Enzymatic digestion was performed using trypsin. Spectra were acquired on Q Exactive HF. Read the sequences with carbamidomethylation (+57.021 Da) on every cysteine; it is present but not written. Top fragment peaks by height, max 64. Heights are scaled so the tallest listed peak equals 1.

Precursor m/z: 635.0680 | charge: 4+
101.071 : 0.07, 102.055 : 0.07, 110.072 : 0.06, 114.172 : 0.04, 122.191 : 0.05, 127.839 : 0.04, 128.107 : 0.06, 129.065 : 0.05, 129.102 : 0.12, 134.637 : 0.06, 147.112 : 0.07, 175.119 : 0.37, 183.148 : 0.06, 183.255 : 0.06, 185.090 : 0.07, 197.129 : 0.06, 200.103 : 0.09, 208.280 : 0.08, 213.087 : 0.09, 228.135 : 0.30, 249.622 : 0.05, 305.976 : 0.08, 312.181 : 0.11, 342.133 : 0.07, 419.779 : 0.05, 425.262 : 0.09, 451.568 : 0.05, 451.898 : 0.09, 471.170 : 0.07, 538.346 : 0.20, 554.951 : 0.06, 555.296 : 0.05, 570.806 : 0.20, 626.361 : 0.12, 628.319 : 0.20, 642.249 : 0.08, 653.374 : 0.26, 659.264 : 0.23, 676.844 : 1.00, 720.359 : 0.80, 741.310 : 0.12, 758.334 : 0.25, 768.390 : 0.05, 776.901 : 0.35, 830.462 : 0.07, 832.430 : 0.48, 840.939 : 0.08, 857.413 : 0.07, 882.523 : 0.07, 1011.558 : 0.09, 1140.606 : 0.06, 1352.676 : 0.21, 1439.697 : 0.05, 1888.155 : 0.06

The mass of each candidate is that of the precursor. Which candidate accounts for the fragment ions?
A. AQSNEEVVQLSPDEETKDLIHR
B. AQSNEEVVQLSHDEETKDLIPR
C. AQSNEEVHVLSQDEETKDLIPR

Chosen: A (AQSNEEVVQLSPDEETKDLIHR). A count of matched b and y ions gives 21 for A, 12 for B and 4 for C.

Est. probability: 99%
Annotated peaks:
101.071: immonium Q
102.055: immonium E
110.072: immonium H
175.119: y1
200.103: b2
213.087: internal-PD
228.135: internal-VQ
312.181: y2
342.133: internal-PDE
425.262: y3
451.568: y11^3+
471.170: internal-PDEE
538.346: y4
570.806: y9^2+
628.319: y10^2+
653.374: y5
659.264: b6
676.844: y11^2+
720.359: y12^2+
741.310: b7-NH3
758.334: b7
768.390: y13-NH3^2+
776.901: y13^2+
832.430: y14-NH3^2+
840.939: y14^2+
857.413: b8
882.523: y7
1011.558: y8
1140.606: y9
1352.676: y11
1439.697: y12